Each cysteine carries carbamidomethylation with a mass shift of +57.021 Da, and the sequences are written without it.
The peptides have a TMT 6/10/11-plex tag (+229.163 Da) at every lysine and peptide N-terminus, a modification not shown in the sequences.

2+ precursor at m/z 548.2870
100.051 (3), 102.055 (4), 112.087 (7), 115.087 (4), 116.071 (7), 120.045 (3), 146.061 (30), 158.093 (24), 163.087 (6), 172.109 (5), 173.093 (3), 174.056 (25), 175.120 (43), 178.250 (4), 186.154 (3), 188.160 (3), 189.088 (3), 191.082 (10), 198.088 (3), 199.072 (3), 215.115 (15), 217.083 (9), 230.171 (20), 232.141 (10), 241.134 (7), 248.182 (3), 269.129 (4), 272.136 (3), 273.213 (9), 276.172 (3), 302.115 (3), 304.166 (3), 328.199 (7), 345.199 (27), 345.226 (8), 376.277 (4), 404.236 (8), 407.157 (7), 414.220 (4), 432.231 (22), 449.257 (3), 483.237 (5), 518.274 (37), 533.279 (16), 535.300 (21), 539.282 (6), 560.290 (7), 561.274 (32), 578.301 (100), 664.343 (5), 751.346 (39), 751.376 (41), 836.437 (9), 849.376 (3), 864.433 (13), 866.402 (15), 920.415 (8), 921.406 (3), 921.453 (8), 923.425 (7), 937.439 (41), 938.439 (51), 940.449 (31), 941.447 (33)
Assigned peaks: 175.12 = y1 +R, 232.14 = y2 +G, 345.23 = y3 +L, 535.30 = y4 +W[+3.9949], 664.34 = y5 +E, 751.38 = y6 +S, 345.20 = b1 +D, 432.23 = b2 +S, 561.27 = b3 +E, 751.35 = b4 +W[+3.9949], 864.43 = b5 +L, 921.45 = b6 +G, 158.09 = y1-NH3, 215.12 = y2-NH3, 328.20 = y3-NH3, 518.27 = y4-NH3, 414.22 = b2-H2O, 404.24 = a2, 533.28 = a3, 836.44 = a5, 539.28 = p-H2O^2+, 189.09 = internal-SE-CO, 199.07 = internal-SE-H2O, 217.08 = internal-SE, 276.17 = internal-W[+3.9949]L-CO, 304.17 = internal-W[+3.9949]L, 407.16 = internal-SEW[+3.9949], 102.06 = Imm-E, 112.09 = Imm-R-NH3, 230.17 = whole tag
Ranked matches: {"DSEW[+3.9949]LGR": "probable"}
Modifications: oxidation to kynurenine on W4
Molecular formula: C44[13C]4H75N12[15N]O16
Theoretical neutral mass: 1094.5559 Da
Precursor error: +3.2 ppm
Share of listed intensity explained: 50%
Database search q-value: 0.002
Observed mass: 1094.559 Da
Order not shown by the fragments: none

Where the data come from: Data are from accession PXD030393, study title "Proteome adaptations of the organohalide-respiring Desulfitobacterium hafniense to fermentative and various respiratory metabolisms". Sample from Desulfitobacterium hafniense DCB-2. The sample: strain: DCB-2; material: cells; extract: OFF-Gel peptide fraction; fraction: 01. The enzyme used for digestion was trypsin. Fragmentation: HCD; instrument: Orbitrap Fusion Lumos.